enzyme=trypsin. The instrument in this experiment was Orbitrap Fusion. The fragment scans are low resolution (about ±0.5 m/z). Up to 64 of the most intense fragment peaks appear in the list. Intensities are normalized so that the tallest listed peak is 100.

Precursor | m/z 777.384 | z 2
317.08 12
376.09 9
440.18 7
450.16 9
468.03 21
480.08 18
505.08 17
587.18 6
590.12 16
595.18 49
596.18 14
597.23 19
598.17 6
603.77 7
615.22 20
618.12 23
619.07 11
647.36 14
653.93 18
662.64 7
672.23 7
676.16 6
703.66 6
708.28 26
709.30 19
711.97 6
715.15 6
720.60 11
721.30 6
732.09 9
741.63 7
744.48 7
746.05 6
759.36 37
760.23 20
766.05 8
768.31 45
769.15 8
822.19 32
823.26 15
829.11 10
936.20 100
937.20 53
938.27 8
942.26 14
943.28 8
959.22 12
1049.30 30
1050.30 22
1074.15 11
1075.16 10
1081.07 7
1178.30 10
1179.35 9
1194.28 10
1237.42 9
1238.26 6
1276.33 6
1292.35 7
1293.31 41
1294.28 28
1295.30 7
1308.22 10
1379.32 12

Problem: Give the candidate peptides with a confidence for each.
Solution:
* LFDEINNLDYAAR (confidence 0.99)

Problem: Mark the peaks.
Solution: 317.08 = y3, 480.08 = y4, 595.18 = y5, 708.28 = y6, 822.19 = y7, 936.20 = y8, 1049.30 = y9, 1178.30 = y10, 1293.31 = y11, 647.36 = y11++, 720.60 = y12++, 376.09 = b3, 505.08 = b4, 618.12 = b5, 732.09 = b6, 959.22 = b8, 1074.15 = b9, 1237.42 = b10, 1308.22 = b11, 1379.32 = b12, 1276.33 = y11-NH3, 715.15 = b6-NH3, 829.11 = b7-NH3, 942.26 = b8-NH3, 590.12 = a5, 768.31 = p-H2O++, 596.18 = y5 iso1, 619.07 = b5 iso1, 823.26 = y7 iso1, 937.20 = y8 iso1, 943.28 = b8-NH3 iso1, 1050.30 = y9 iso1, 1179.35 = y10 iso1, 1238.26 = b10 iso1, 1294.28 = y11 iso1

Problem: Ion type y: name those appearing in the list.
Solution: y3, y4, y5, y6, y7, y8, y9, y10, y11 and y12.

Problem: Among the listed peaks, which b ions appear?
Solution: b3, b4, b5, b6, b8, b9, b10, b11 and b12.

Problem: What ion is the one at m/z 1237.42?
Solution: Peak at m/z 1237.42, assigned b10: the first 10 residues (LFDEINNLDY), charge 1+.

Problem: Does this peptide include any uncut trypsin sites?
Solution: Count: 0.